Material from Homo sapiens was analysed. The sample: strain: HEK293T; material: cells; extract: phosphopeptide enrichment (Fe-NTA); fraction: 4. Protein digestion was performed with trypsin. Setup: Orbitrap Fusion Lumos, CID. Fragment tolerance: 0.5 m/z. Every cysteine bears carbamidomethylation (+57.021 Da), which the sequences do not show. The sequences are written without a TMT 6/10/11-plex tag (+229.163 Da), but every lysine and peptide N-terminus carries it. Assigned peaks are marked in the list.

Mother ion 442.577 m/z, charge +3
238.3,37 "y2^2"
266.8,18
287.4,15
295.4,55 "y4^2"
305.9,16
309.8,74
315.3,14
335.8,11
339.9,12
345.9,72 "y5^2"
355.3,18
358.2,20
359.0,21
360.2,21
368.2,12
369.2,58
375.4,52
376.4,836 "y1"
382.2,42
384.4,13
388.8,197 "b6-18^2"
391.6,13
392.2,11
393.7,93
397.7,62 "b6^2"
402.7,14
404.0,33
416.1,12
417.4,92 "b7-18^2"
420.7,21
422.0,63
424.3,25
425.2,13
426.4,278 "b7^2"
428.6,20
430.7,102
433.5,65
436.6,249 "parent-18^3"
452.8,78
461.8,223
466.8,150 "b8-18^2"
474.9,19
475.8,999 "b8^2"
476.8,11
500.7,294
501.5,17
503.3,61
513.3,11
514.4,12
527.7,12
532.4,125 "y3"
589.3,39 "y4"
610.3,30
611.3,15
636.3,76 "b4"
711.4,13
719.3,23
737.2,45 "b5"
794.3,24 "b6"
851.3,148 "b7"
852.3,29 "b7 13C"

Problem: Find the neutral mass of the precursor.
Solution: 1324.709 Da; that is (m/z − 1.00728) times 3.

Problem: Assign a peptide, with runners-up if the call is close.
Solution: S(+79.97)APATGGVK [0.98]

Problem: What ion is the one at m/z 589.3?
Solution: m/z: 589.3 | Ion: y4 | Description: the last 4 residues (GGVK), charge 1+